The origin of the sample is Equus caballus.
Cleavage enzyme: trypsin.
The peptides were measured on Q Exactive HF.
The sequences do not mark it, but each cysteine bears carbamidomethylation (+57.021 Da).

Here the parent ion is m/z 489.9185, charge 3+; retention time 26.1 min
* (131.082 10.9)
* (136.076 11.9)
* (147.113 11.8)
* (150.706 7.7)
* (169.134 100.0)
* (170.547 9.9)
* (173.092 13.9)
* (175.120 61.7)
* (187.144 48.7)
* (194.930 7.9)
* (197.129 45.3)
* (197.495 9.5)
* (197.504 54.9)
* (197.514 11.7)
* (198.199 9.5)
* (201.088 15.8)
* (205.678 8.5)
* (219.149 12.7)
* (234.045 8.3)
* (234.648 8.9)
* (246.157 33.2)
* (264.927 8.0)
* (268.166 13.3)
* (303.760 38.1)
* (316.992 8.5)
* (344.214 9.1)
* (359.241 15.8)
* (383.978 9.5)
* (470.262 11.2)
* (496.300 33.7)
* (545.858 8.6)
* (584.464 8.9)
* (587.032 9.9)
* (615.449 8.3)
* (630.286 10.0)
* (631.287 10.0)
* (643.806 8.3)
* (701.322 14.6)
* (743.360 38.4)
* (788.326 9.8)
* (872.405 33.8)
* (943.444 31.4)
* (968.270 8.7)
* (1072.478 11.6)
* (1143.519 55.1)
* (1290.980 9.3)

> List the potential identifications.
- KPVAEAESCHLAR - 99%

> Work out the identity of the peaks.
175.12  y_1
246.16  y_2
268.17  int PVA
359.24  y_3
496.30  y_4
743.36  y_6
872.41  y_7
943.44  y_8
1072.48  y_9
1143.52  y_10

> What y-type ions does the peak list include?
y1, y2, y3, y4, y6, y7, y8, y9 and y10.

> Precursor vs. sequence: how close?
The computed m/z is 489.9173; the error is therefore +2.5 ppm.

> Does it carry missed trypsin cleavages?
Missed sites: 0.